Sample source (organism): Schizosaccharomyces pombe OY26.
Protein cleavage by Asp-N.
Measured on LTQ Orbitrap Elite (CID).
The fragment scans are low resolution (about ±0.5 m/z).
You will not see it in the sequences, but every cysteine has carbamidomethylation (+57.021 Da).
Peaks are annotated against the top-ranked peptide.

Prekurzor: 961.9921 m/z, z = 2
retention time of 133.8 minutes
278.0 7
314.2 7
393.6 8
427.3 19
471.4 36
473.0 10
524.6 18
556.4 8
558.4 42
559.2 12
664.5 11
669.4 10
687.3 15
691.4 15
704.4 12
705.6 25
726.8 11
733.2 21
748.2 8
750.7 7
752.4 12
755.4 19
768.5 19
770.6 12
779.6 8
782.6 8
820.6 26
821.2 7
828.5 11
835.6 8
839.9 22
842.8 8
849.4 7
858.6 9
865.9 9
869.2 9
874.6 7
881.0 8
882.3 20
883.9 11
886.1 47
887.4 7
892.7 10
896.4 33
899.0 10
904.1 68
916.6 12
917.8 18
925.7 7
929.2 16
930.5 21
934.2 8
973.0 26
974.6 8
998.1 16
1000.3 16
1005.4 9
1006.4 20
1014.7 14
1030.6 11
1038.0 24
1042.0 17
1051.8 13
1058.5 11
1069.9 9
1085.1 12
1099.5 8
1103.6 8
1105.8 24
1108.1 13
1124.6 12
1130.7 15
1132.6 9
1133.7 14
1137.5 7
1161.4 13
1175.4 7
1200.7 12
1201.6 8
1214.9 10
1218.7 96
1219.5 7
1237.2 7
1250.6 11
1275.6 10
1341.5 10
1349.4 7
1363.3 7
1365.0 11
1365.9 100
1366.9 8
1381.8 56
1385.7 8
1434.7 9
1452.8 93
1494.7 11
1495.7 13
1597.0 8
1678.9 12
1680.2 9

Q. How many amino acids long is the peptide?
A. Its length is 17 residues.

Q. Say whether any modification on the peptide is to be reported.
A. Negative.

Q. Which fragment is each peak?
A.
  471.4 y4
  558.4 y5 +S
  1103.6 y10
  1218.7 y11 +D
  1381.8 y12 +Y
  820.6 b7
  1365.9 b12
  1452.8 b13 +S
  1678.9 b15 +PE
  705.6 y6 or b6
  1200.7 b11-H2O or y11-H2O
  559.2 y5 13C
  1219.5 y11 13C
  1366.9 b12 13C

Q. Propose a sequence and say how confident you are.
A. DVLTIYDQGNVFSPEIL - very strong, 99%

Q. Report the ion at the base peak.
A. Ion b12 is the peak at m/z 1365.9: the first 12 residues (DVLTIYDQGNVF), charge 1+.

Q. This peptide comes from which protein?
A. Large ribosomal subunit protein uL10 (rpp0, O74864), residues 186 to 202.

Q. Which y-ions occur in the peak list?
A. y4, y5, y10, y11 and y12.

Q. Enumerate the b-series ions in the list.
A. b7, b12, b13 and b15.